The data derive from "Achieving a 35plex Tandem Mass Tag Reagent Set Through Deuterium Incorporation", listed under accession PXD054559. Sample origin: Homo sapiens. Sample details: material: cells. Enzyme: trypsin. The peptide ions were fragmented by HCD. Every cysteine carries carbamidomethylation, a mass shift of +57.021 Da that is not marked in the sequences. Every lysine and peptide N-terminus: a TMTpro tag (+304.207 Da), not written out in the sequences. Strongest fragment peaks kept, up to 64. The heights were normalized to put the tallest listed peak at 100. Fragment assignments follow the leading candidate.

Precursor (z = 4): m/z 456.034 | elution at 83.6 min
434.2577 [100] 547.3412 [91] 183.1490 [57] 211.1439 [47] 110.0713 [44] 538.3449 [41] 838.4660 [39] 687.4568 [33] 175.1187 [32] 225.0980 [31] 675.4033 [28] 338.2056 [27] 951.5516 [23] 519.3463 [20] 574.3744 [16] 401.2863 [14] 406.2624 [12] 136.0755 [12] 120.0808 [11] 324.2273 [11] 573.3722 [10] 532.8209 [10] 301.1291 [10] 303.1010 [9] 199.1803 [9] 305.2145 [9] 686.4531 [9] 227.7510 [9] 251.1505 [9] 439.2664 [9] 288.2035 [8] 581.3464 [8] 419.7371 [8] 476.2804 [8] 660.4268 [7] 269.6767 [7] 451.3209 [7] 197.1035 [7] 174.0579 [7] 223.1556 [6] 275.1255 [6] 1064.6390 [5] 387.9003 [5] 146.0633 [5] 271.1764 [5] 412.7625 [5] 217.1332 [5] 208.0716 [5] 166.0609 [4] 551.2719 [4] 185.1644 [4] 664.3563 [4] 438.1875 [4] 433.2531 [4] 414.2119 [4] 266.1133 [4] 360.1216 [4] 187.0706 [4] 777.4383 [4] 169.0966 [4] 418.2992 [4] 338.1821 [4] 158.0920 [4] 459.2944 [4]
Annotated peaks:
y1 +R: 175.1187
y2 +L: 288.2035
y3 +L: 401.2863
y4 +H: 538.3449
y4^2: 269.6767
y5 +H: 675.4033
y5^2: 338.2056
y6 +Y: 838.4660
y6^2: 419.7371
y7 +I: 951.5516
y7^2: 476.2804
y8 +L: 1064.6390
y8^2: 532.8209
y9^2 +P: 581.3464
y9^3: 387.9003
b1 +E: 434.2577
b2 +L: 547.3412
b3 +L: 660.4268
y1-17: 158.0920
y2-17: 271.1764
a1: 406.2624
a2: 519.3463
int LP-28: 183.1490
int LP: 211.1439
int HL-28: 223.1556
int HL: 251.1505
int HH: 275.1255
int YH: 301.1291
int LLP: 324.2273
int IYH: 414.2119
int YHH: 438.1875
int IYHH: 551.2719
imm. H: 110.0713
imm. Y: 136.0755
whole tag: 305.2145
Best hit: ELLPLIYHHLLR
Reliability: confident, 99%
Mods: only the fixed ones
Calculated mass: 1820.0997 Da
Precursor neutral mass: 1820.107 Da
Order taken from the database: none